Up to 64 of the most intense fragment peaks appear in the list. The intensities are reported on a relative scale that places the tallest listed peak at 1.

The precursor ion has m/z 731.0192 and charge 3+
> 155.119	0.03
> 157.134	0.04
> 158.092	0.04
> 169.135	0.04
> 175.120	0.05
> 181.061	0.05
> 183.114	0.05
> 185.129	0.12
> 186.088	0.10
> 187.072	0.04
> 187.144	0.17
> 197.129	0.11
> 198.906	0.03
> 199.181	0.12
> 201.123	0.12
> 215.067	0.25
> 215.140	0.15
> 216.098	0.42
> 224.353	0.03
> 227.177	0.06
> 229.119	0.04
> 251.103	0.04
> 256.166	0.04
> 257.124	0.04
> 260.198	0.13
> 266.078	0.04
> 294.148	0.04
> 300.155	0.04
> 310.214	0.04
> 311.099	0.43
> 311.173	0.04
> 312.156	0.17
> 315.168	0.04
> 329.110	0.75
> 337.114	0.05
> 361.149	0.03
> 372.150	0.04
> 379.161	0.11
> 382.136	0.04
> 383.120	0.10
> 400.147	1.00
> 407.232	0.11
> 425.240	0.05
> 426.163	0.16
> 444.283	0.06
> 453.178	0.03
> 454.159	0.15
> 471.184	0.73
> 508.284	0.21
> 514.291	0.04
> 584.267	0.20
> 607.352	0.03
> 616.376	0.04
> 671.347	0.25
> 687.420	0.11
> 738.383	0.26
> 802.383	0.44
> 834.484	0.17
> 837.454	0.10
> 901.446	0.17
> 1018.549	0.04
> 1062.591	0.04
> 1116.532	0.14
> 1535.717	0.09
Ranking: {"[+27.9949]-DANAALLSQYSQVMYTM[+15.9949]LK": "good, 90%"}
Mods: formylation on the N-terminus and oxidation on M17; Formula: C95H151N23O32S2; Calculated mass: 2190.0337 Da; Backbone bonds with an ion: 12 of 18; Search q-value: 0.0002; Taxon: Sordaria macrospora; Observed mass: 2190.036 Da; Order taken from the database: D1-A2, L7-Y10, S11-Q12, L18-K19
Fragment annotation: 400.147 b4, 329.110 b3, 471.184 b5, 802.383 y6, 311.099 b3-H2O, 216.098 int. SQ, 738.383 y6-CH4SO, 215.067 b2, 671.347 y5, 508.284 y4, 584.267 b6, 901.446 y7, 454.159 b5-NH3, 1116.532 y9, 260.198 y2, 201.123 int. LS, 185.129 int. AL, 199.181 int. LL-CO, 379.161 int. SQY, 407.232 y3, 383.120 b4-NH3, 837.454 y7-CH4SO, 186.088 int. AN, 227.177 int. LL, 444.283 y4-CH4SO, 183.114 int. LS-H2O, 157.134 int. AL-CO, 251.103 int. YS, 382.136 b4-H2O, 257.124 int. ANA, 372.150 a4, 315.168 int. SQV, 158.092 int. AN-CO, 256.166 int. AAL, 187.072 a2, 453.178 b5-H2O, 361.149 int. SQY-H2O

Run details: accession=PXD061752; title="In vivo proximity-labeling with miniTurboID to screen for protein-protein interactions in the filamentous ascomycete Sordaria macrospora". Organism: Sordaria macrospora. Sample details: material: mycelium, biotin affinity-enriched proteins; medium: Biomalt maize medium. The protease used was trypsin. The mass spectrometer used for acquisition was Q Exactive HF. Charge deconvolution was applied to those fragments whose charge was readable.